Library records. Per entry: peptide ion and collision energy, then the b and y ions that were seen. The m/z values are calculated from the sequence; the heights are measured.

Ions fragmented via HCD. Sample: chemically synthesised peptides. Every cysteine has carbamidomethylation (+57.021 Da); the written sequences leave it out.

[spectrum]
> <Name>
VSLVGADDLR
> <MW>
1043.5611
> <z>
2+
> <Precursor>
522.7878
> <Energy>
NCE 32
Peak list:
175.12;3 y1
187.11;14 b2
288.20;34 y2
295.15;1 y5^2
300.19;17 b3
323.66;1 y6^2
373.20;4 y7^2
399.26;2 b4
403.23;6 y3
429.74;1 y8^2
456.28;1 b5
473.25;1 y9^2
518.26;4 y4
527.32;1 b6
589.29;8 y5
646.32;100 y6
745.38;44 y7
757.37;1 b8
858.47;14 y8
945.50;12 y9

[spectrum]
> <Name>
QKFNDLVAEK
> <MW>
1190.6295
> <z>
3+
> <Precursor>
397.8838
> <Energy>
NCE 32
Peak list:
147.11;65 y1
174.10;1 y3^2
223.63;3 y4^2
257.16;3 b2
276.16;38 y2
280.18;1 y5^2
317.15;4 b5^2
347.19;100 y3
404.23;5 b3
446.26;86 y4
468.25;1 y8^2
518.27;2 b4
532.29;1 y9^2
559.34;9 y5
633.30;12 b5
674.37;4 y6
746.38;2 b6
788.41;3 y7
935.48;3 y8

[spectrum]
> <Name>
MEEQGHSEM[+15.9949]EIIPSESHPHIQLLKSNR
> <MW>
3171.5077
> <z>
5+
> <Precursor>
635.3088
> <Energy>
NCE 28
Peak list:
175.12;5 y1
261.09;19 b2
376.19;2 y3
390.13;2 b3
402.58;1 y10^3
464.68;3 b8^2
477.27;2 y12^3
486.30;2 y8^2
504.29;5 y4
549.30;3 y14^3
554.83;1 y9^2
581.65;100 y15^3
602.72;15 b10^2
603.36;13 y10^2
619.34;21 y16^3
659.26;4 b11^2
671.89;2 y11^2
730.46;2 y6
772.34;2 b20^3
779.93;2 y13^2
823.44;7 y14^2
871.97;83 y15^2
928.51;9 y16^2
1204.42;3 b10
1205.71;3 y10
1317.51;2 b11